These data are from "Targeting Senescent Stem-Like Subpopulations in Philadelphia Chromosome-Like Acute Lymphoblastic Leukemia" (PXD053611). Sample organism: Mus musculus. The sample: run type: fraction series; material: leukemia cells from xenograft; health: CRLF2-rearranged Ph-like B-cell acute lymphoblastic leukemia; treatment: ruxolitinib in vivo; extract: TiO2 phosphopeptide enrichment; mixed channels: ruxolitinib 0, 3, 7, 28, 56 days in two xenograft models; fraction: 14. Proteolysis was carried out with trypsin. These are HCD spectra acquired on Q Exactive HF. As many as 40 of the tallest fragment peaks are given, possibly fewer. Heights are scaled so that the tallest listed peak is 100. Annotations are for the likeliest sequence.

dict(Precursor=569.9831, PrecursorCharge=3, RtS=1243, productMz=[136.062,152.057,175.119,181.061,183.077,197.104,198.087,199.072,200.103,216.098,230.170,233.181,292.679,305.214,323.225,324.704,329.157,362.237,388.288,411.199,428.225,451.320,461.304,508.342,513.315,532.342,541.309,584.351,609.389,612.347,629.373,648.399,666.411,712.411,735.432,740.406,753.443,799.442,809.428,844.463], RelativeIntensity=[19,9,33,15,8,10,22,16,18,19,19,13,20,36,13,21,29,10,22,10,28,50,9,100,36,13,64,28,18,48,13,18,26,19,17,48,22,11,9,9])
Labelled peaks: y1 +K(tmtpro) (451.32), y2 +G (508.34), y3 +T (609.39), y4 +G (666.41), y5 +S (753.44), b3 +GRD (329.16), b4 +V (428.23), b5 +I (541.31), b6 +A (612.35), b7 +Q (740.41), y4-H2O (648.40), y4-H2O²⁺ (324.70), y5-H2O (735.43), b2-NH3 (197.10), b4-NH3 (411.20), b8-H2O (809.43), a5 (513.32), a6 (584.35), a7 (712.41), internal QS-H2O (198.09), internal AQ (200.10), internal QS (216.10), tag ion (305.21)
Proposed sequence: GRDVIAQSQSGTGK(tmtpro) (99%)
Chemical formula: C64[13C]7H123N21[15N]2O25
Monoisotopic mass: 1706.9236 Da
Matched intensity: 74%
Bond coverage: 10 of 13
Residues the ladder does not order: G1-D3, S8-Q9